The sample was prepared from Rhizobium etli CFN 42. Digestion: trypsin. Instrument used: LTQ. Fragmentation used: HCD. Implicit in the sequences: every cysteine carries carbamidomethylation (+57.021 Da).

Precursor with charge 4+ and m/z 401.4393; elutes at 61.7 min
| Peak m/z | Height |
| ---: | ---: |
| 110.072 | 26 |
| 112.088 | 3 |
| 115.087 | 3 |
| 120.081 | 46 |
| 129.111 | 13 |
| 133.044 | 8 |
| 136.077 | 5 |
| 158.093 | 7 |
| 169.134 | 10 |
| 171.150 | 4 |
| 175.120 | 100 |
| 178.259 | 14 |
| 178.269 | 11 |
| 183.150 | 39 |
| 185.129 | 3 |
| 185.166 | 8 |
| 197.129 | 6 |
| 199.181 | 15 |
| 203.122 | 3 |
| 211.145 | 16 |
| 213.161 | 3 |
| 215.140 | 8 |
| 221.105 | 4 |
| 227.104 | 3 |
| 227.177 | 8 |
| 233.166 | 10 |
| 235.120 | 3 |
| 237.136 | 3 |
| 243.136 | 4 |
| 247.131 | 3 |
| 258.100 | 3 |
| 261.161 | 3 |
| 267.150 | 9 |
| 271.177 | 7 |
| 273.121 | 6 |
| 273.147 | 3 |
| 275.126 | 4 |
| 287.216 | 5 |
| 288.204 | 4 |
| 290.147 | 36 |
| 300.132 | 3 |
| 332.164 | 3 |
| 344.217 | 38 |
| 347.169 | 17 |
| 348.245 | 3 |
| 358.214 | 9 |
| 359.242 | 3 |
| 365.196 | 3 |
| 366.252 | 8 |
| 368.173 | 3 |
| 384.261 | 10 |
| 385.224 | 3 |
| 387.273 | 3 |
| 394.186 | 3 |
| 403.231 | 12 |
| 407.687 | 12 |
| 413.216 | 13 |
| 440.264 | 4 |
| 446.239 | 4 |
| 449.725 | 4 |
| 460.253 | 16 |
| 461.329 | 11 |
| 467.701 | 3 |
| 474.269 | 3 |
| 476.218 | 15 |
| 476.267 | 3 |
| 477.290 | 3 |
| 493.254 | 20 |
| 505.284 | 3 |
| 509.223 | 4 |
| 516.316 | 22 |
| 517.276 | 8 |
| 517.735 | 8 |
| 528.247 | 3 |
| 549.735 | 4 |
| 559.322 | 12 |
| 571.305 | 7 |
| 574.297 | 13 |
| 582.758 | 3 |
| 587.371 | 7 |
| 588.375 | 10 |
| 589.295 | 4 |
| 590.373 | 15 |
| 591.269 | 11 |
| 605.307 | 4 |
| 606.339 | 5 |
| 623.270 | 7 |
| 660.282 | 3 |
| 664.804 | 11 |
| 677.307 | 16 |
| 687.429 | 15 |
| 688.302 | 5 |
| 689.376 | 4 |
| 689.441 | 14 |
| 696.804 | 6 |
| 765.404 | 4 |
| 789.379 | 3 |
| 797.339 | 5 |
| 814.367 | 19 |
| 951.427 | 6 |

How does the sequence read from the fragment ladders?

With a charge of 4+, the precursor at m/z 401.4393 amounts to 1601.728 Da as a neutral molecule.

Starting from water plus a proton (19.018), the y series reads from the C-terminus:
y1 175.120: +156.102 = R
y2 290.147: +115.027 = D
y3 403.231: +113.084 = L/I
y4 517.276: +114.045 = N
y5 677.307: +160.031 = C(+57.02)
y6 814.367: +137.060 = H
y7 951.427: +137.060 = H
Remaining mass between the last y ion and MH+: 651.31 = an unread stretch

For the b series, read from the N-terminus and start from a proton (1.007):
b2 211.145: +210.138 = a gap consistent with L/I + P
b3 358.214: +147.069 = F
b4 505.284: +147.070 = F
b6 789.379: +284.095 = a gap consistent with H + M(+15.99)

b 505.284 plus y 951.427 differs from the neutral mass plus two protons by 147.03 = M(+15.99)

These singly charged ions give only part of the sequence: [210.138]FFM(+15.99)HHCNLDR. Any L could be I.

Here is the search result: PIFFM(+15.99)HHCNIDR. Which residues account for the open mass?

PI accounts for the 210.138 gap (calc. 210.137).
Whole peptide: calculated 1601.723 Da, measured 1601.728.

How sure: 0.99
Interpreted peaks: 110.072 Imm-H, 112.088 Imm-R-NH3, 120.081 Imm-F, 133.044 Imm-C(cam), 158.093 y1-NH3, 175.120 y1, 183.150 a2, 211.145 b2, 233.166 internal IF-CO, 247.131 internal HH-CO, 261.161 internal IF, 273.121 y2-NH3, 275.126 internal HH, 290.147 y2, 358.214 b3, 385.224 y3-H2O, 403.231 y3, 407.687 y6++, 467.701 y7-NH3++, 476.218 y7++, 477.290 a4, 505.284 b4, 517.276 y4, 517.735 y8-CH4SO++, 549.735 y8++, 591.269 y9-CH4SO++, 623.270 y9++, 660.282 y5-NH3, 664.804 y10-CH4SO++, 677.307 y5, 696.804 y10++, 789.379 b6, 797.339 y6-NH3, 814.367 y6, 951.427 y7